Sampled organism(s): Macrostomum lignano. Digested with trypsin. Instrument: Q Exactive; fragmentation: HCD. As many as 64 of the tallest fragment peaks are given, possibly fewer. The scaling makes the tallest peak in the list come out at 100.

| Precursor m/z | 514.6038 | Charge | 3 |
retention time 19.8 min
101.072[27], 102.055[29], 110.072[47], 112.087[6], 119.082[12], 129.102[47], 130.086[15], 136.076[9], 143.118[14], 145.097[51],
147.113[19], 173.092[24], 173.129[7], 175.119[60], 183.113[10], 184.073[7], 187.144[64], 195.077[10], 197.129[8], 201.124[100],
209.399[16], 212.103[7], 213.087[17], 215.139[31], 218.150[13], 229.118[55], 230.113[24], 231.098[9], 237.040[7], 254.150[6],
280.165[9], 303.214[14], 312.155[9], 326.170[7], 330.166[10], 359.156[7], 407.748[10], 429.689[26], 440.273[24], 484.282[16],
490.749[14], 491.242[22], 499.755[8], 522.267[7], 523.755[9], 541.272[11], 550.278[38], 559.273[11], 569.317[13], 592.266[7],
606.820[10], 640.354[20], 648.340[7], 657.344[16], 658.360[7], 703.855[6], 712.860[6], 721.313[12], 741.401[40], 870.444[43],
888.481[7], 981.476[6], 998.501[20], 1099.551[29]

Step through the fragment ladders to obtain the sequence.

Precursor neutral mass is 1540.790 Da (m/z 514.6038, charge state 3+).

Beginning at water plus a proton (19.018), read the y ions from the C-terminus:
y1 175.119: +156.101 = R
y2 303.214: +128.095 = K
y3 440.273: +137.059 = H
y4 569.317: +129.044 = E
y5 640.354: +71.037 = A
y6 741.401: +101.047 = T
y7 870.444: +129.043 = E
y8 998.501: +128.057 = Q
y9 1099.551: +101.050 = T
Last y -> MH+ (whole peptide): 442.25 = a gap, left open

b ions: N-terminus first, starting mass one proton (1.007):
b2 229.118: +228.111 = a gap (could be D + L/I, or E + V, or M + P, in either order)
b3 330.166: +101.048 = T

The complement of y 1099.551 lies 113.09 from b 330.166: L/I

Partial sequence: {228.111}TLTQETAEHKR. Each L may be isoleucine.

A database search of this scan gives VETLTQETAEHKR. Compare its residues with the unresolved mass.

VE weighs 228.111, for the gap of 228.111.
Peptide mass: 1540.785 Da (calculated).

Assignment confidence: 99%
Annotated peaks: imm Q (101.072), imm E (102.055), imm H (110.072), imm R-NH3 (112.087), int. TA-CO (145.097), int. TA (173.092), y1 (175.119), int. TL-CO (187.144), int. TL-H2O (197.129), a2 (201.124), int. TQ-H2O (212.103), int. ET-H2O (213.087), int. TL (215.139), b2 (229.118), int. TQ (230.113), int. ET (231.098), y2 (303.214), b3-H2O (312.155), b3 (330.166), int. TQE (359.156), y3 (440.273), y8-H2O²⁺ (490.749), y8-NH3²⁺ (491.242), y8²⁺ (499.755), y9-H2O²⁺ (541.272), y9²⁺ (550.278), y4 (569.317), y10²⁺ (606.820), y5 (640.354), y11-H2O²⁺ (648.340), y11²⁺ (657.344), y12-H2O²⁺ (712.860), y6 (741.401), y7 (870.444), y8-NH3 (981.476), y8 (998.501), y9 (1099.551)